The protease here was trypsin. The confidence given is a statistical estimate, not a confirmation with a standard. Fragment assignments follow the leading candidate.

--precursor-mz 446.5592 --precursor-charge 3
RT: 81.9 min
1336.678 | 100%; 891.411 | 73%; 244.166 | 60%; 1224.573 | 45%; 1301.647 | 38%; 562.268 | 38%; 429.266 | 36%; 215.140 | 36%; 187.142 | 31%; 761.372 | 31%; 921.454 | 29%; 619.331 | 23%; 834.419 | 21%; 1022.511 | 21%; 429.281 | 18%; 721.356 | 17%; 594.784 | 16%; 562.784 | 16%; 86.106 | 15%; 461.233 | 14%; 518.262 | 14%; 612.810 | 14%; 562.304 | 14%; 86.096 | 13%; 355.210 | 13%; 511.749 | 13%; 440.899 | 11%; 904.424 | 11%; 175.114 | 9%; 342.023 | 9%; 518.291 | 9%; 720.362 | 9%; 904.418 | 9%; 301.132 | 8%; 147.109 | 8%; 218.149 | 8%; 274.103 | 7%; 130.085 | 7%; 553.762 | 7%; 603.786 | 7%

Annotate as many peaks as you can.
y2 +AK = 218.149 | y3 +H = 355.210 | y5 +TY = 619.331 | y6 +T = 720.362 | y7 +N = 834.419 | y8 +S = 921.454 | y8 2+ = 461.233 | y9 2+ +T = 511.749 | y10 2+ +T = 562.268 | y11 +T = 1224.573 | b2 +IT = 215.140 | y1-NH3 = 130.085 | y8-NH3 = 904.418 | y10-NH3 2+ = 553.762 | y11-H2O 2+ = 603.786 | a2 = 187.142 | imm L/I = 86.096

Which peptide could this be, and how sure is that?
ITTTSNTTYHAK [confident]

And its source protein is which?
NAD(P)/FAD-dependent oxidoreductase (RGC53_06330, A0AAW8XE08, Helicobacter pylori), residues 113 to 124; it is shared, with other genes numbering 23.